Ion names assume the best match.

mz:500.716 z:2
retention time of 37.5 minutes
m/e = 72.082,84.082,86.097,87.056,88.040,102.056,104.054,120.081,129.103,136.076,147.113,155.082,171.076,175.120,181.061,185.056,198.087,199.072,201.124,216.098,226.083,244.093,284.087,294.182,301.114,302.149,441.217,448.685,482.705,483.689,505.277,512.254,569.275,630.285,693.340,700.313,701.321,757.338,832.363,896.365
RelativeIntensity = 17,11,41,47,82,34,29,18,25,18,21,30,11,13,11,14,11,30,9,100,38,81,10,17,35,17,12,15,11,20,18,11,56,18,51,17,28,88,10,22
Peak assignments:
m/z 84.082: Imm-K-NH3
m/z 87.056: a1
m/z 102.056: Imm-E
m/z 104.054: Imm-M
m/z 120.081: Imm-F
m/z 129.103: y1-H2O
m/z 147.113: y1
m/z 216.098: a2
m/z 226.083: b2-H2O
m/z 244.093: b2
m/z 284.087: b3-NH3
m/z 294.182: y2
m/z 301.114: b3
m/z 441.217: y3
m/z 505.277: y5-CH4SO
m/z 512.254: y4
m/z 569.275: y5
m/z 693.340: y7-CH4SO
m/z 700.313: y6
m/z 757.338: y7
Likeliest peptide: NEGMGAM[Oxidation]FK
Estimated confidence: near certain
Theoretical neutral mass: 999.4154 Da
Backbone bonds with an ion: 7 of 8
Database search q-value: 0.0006
Protein's organism: Pristionchus pacificus

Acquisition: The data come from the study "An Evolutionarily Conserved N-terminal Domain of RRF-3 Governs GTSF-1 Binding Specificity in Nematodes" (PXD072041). The study covers Caenorhabditis briggsae and Pristionchus pacificus. Experimental condition: material: whole animals (gravid adults); genotype: wild type; treatment: IgG control (rabbit IgG); time: adult; extract: immunoprecipitation. Digestion of the proteins employed trypsin. The mass spectrometer used was Q Exactive Plus, with HCD as the fragmentation method.